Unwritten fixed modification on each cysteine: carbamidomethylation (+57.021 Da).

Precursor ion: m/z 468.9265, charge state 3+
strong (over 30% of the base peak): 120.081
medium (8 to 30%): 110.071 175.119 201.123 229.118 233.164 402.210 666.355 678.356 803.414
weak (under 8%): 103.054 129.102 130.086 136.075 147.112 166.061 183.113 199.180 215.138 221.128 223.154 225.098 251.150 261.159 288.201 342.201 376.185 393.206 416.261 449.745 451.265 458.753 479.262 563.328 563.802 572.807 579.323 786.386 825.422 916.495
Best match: FLDLLHSQYLR (0.99)
Mods: none
Calculated monoisotopic mass: 1403.7561 Da
Bond coverage: 9 of 10
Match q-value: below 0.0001
Taxon: Phaeodactylum tricornutum
Residues whose order the peaks leave open: F1-L2
Peak labels: [(110.071, "H immonium"), (120.081, "F immonium"), (136.075, "Y immonium"), (175.119, "y1"), (201.123, "internal-LD-CO"), (223.154, "internal-LH-CO"), (225.098, "internal-HS"), (229.118, "internal-LD"), (233.164, "a2"), (251.150, "internal-LH"), (261.159, "b2"), (288.201, "y2"), (342.201, "internal-LDL"), (376.185, "b3"), (393.206, "y6-H2O^2"), (402.210, "y6^2"), (449.745, "y7-H2O^2"), (451.265, "y3"), (458.753, "y7^2"), (479.262, "internal-DLLH"), (563.802, "y9-H2O^2"), (572.807, "y9^2"), (579.323, "y4"), (666.355, "y5"), (786.386, "y6-NH3"), (803.414, "y6"), (916.495, "y7")]
Likely co-fragmented peptide: LFDFGLAR (2+, m/z 469.76): y4 416.261, y5 563.328, y6 678.356, y7 825.422

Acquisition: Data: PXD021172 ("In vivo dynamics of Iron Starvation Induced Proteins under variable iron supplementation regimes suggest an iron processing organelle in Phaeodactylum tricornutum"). The analysed material came from Phaeodactylum tricornutum. Sample conditions: material: cells. The sample was digested using trypsin. The spectra were recorded on Q Exactive Plus.